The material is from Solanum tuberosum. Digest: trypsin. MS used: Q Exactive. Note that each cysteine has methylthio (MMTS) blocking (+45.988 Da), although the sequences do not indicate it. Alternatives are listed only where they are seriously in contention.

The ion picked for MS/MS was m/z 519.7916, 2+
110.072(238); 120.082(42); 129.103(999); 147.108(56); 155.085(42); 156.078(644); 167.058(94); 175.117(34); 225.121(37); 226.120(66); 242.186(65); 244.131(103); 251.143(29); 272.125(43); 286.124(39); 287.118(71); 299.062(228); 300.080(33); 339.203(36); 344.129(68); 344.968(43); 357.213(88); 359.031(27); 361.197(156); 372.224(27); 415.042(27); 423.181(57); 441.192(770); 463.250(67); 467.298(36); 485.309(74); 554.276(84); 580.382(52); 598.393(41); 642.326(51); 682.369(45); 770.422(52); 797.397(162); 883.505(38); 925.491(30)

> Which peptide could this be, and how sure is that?
IKDKIPGMH
Match probability: 99%
Alternative assignments: -

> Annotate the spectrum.
110.072: imm. H | 156.078: y1 | 242.186: b2 | 244.131: internal KD | 286.124: internal PGM | 287.118: y2 | 339.203: b3-H2O | 357.213: b3 | 372.224: internal KDK | 423.181: y4-H2O | 441.192: y4 | 463.250: y8^2 | 467.298: b4-H2O | 485.309: b4 | 554.276: y5 | 580.382: b5-H2O | 598.393: b5 | 682.369: y6 | 797.397: y7 | 883.505: b8 | 925.491: y8

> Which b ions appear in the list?
b2, b3, b4, b5 and b8.